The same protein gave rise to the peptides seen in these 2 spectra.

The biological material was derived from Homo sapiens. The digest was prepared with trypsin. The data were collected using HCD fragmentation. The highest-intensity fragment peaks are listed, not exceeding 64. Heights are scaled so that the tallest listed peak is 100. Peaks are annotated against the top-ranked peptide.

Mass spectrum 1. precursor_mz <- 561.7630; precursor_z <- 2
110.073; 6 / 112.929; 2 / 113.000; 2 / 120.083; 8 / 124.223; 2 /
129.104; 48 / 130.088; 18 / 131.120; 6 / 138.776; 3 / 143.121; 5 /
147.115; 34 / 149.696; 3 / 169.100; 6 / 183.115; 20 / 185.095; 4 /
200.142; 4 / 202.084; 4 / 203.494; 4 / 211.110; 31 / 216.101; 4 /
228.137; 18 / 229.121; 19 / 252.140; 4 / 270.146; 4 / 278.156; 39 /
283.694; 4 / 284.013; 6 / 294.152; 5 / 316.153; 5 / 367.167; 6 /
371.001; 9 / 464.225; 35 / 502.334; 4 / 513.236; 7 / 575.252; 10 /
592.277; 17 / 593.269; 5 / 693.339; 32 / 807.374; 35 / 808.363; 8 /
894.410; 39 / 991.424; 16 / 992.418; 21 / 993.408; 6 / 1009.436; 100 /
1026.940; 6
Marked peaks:
1009.436	y9
129.104	y1-H2O
278.156	y2
894.410	y8
807.374	y7
464.225	y4
147.115	y1
693.339	y6
211.110	b2-H2O
992.418	y9-NH3
229.121	b2
130.088	y1-NH3
592.277	y5
991.424	y9-H2O
575.252	y5-NH3
513.236	b5-H2O
316.153	b3
202.084	int(SN)
216.101	int(NT)
Interpretation: LN[Deamidated]SNTQGEMK
Estimated confidence: 99%

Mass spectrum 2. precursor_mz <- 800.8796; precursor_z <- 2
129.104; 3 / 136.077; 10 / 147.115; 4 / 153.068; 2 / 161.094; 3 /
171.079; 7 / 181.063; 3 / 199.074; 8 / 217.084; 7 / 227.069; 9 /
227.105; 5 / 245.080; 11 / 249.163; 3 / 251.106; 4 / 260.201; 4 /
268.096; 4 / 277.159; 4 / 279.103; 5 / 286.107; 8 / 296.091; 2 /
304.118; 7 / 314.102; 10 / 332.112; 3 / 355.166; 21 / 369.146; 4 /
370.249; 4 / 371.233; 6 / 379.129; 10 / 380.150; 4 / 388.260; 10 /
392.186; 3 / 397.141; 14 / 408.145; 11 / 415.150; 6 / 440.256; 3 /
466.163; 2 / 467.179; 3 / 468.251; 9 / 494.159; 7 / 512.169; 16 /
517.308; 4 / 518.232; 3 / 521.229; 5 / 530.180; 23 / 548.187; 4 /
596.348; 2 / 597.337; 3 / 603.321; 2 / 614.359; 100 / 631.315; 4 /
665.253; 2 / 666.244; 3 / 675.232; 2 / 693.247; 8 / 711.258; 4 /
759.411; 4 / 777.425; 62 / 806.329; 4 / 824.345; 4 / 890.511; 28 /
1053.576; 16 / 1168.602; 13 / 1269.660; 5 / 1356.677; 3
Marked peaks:
614.359	y5
777.425	y6
890.511	y7
530.180	b5-H2O
355.166	int(PEQ)
1053.576	y8
1168.602	y9
245.080	b2
136.077	immonium Y
388.260	y3
314.102	b3-H2O
227.069	b2-H2O
468.251	int(PEQL)
693.247	b6-H2O
304.118	a3
217.084	a2
415.150	b4-H2O
371.233	y3-NH3
227.105	int(PE)
279.103	int(DY)
1269.660	y10
517.308	y4
370.249	y3-H2O
277.159	int(YL)
147.115	y1
548.187	b5
380.150	int(TDY)
824.345	b7
806.329	b7-H2O
759.411	y6-H2O
251.106	int(DY-CO)
260.201	y2
711.258	b6
392.186	int(DYL)
1356.677	y11
518.232	int(YPEQ)
597.337	y5-NH3
332.112	b3
249.163	int(YL-CO)
129.104	y1-H2O
596.348	y5-H2O
Interpretation: EN[Deamidated]STDYLYPEQLK
Estimated confidence: 99%

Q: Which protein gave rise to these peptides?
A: Urokinase-type plasminogen activator (PLAU, P00749).

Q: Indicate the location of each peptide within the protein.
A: LNSNTQGEMK (244-253), ENSTDYLYPEQLK (321-333).

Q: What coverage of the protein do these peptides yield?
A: 5% (23 of 431 residues).